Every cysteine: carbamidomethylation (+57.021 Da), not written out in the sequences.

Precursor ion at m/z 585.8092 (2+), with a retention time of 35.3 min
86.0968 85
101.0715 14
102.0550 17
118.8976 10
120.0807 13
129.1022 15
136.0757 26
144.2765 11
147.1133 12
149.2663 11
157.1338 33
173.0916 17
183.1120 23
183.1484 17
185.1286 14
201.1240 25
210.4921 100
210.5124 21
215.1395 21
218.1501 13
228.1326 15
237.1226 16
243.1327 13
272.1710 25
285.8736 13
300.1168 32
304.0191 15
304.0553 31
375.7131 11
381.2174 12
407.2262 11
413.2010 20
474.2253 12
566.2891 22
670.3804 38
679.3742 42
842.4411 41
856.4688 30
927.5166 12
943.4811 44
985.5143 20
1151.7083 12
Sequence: AGVTYINAYAK
Confidence: confident
Mods: none; Calculated monoisotopic mass: 1169.6081 Da; Mass error: -3.6 ppm; Explained intensity: 39%; Cleavages seen: 7 of 10; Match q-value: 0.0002; Source protein: Thioredoxin reductase (TGME49_309730, A0A125YKW4); Position in protein: 271-281; Organism: Toxoplasma gondii; Neutral mass: 1169.604 Da; Order not fixed by the main ion series: A1-V3, N7-A8
Fragment assignments: 86.0968 Imm-L/I, 101.0715 a2+, 129.1022 y1-H2O+, 136.0757 Imm-Y, 147.1133 y1+, 201.1240 y2-NH3+, 218.1501 y2+, 228.1326 b3+, 381.2174 y3+, 474.2253 b5-H2O+, 566.2891 y5+, 679.3742 y6+, 842.4411 y7+, 943.4811 y8+

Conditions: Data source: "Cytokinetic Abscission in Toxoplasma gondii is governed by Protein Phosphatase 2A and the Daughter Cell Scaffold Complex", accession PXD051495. The sample was taken from Toxoplasma gondii. Cleavage enzyme: trypsin. Note that the instrument was Q Exactive HF.